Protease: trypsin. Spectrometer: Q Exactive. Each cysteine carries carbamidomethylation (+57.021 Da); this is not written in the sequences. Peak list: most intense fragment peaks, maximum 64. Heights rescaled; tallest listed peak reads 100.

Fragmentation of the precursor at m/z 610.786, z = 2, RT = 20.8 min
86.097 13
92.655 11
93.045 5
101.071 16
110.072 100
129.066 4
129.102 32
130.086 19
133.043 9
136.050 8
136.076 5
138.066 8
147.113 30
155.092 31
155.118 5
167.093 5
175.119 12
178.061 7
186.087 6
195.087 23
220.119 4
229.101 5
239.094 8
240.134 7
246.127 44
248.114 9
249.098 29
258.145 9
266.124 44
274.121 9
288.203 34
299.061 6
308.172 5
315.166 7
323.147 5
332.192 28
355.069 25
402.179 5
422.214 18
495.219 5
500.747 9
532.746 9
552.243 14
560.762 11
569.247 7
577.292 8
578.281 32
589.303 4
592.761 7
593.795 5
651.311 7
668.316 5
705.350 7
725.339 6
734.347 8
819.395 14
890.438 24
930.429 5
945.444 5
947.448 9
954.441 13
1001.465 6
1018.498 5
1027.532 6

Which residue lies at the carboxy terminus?
Arginine, written R.

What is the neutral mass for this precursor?
Taking the proton mass 1.00728 off the m/z and then multiplying by 2 gives 1219.557 Da.

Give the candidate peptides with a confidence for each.
CLQNQSSDIR
Confidence: near certain, 99%

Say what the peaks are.
86.097: L/I immonium
101.071: Q immonium
133.043: a1
175.119: y1
246.127: a2
274.121: b2
288.203: y2
402.179: b3
577.292: y5
705.350: y6
819.395: y7
930.429: y8-NH3
947.448: y8

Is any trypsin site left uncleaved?
None.

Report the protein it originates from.
GCN1 activator of EIF2AK4 (GCN1, A0A671VTA2), residues 2546 to 2555.